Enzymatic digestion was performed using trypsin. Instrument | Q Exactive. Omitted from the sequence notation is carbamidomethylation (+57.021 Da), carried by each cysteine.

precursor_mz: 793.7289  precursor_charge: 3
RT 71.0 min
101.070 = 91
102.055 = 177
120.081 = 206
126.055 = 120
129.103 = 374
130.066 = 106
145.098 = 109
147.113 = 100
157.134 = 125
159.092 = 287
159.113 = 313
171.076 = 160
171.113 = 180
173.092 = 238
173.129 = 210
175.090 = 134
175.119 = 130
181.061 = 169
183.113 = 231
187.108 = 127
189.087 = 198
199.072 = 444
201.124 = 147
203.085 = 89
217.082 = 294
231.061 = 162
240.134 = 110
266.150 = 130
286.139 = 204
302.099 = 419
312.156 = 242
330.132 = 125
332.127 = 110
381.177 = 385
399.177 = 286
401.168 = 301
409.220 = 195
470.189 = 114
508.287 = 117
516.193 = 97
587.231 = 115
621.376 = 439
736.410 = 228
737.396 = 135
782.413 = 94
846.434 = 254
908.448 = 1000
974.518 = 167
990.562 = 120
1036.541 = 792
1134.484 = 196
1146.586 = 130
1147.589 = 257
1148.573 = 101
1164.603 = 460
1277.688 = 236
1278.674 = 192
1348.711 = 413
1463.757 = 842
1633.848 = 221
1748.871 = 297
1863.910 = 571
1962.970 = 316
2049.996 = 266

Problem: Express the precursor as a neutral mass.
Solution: Computed: 2378.165 Da. Method: (m/z − 1.00728) × 3.

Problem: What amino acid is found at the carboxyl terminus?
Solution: The residue is arginine (R).

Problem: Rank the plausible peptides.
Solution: ESLSVDDAVDALQKGDDLVFSR
P(correct): 0.99

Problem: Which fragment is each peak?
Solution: {"175.119": "y_1", "409.220": "y_3", "508.287": "y_4", "621.376": "y_5", "736.410": "y_6", "908.448": "y_8", "1036.541": "y_9", "1164.603": "y_10", "1277.688": "y_11", "1348.711": "y_12", "1463.757": "y_13", "1633.848": "y_15", "1748.871": "y_16", "1863.910": "y_17", "1962.970": "y_18", "2049.996": "y_19", "217.082": "b_2", "1146.586": "y_10-H2O", "1147.589": "y_10-NH3", "199.072": "b_2-H2O", "312.156": "b_3-H2O", "102.055": "a_1", "189.087": "a_2", "159.113": "int. SV-CO", "171.113": "int. AV", "173.129": "int. SL-CO", "183.113": "int. SL-H2O", "187.108": "int. SV", "201.124": "int. SL", "231.061": "int. DD", "286.139": "int. DAV", "302.099": "int. DDA", "330.132": "int. VDD", "401.168": "int. VDDA", "101.070": "imm Q", "120.081": "imm F"}

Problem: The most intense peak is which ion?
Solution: m/z 908.448 is identified as y_8, representing the last 8 residues (GDDLVFSR), charge 1+.